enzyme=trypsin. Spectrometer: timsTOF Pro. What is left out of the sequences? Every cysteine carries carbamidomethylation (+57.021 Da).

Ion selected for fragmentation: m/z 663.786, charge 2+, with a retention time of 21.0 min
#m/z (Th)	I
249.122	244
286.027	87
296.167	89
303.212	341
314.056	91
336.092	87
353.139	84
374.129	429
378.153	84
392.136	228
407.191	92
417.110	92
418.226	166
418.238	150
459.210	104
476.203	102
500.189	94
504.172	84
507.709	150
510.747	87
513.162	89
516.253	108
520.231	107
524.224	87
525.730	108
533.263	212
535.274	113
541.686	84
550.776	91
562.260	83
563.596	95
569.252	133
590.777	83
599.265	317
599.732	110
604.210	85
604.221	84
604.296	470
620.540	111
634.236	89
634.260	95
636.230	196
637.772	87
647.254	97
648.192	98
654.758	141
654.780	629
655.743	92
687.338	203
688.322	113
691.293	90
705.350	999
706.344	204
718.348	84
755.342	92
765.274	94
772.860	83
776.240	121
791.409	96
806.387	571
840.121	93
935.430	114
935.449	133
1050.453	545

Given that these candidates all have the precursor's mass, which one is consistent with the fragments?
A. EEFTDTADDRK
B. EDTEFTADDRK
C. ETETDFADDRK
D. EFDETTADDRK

EFDETTADDRK, option D. Looking at matched b and y ions, we get 6 for A, 6 for B, 5 for C and 10 for D.

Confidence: 99%
Ions assigned:
mz,ion
249.122,a2
303.212,y2
374.129,b3-H2O
392.136,b3
418.238,y3
459.210,y8-H2O++
525.730,y9++
533.263,y4
599.265,y10++
604.221,b5-H2O
604.296,y5
654.780,parent-H2O++
687.338,y6-H2O
688.322,y6-NH3
705.350,y6
806.387,y7
935.449,y8
1050.453,y9